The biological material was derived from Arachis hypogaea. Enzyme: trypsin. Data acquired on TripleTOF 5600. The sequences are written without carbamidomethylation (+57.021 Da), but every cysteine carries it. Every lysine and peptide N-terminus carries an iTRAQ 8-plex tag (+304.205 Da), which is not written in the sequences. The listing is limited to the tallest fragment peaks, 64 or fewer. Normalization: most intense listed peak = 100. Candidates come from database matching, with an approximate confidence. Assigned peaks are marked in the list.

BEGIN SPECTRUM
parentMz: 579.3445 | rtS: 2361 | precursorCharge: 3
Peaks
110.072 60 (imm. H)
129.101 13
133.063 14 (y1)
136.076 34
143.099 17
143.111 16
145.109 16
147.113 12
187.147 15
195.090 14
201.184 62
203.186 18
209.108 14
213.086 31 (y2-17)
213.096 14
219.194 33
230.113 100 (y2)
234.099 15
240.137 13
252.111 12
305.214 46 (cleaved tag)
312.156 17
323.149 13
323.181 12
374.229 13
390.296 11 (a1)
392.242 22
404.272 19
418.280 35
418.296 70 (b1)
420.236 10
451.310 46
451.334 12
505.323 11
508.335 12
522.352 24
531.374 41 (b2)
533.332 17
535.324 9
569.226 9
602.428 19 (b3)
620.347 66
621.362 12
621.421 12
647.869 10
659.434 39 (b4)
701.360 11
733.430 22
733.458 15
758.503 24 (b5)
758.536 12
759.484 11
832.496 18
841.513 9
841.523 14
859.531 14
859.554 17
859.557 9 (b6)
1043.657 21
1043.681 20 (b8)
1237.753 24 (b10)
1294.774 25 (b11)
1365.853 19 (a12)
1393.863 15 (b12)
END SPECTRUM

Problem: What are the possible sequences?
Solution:
1. LLAGVTIAHGGVLPN (confidence 99%)

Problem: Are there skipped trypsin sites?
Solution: No missed cleavages.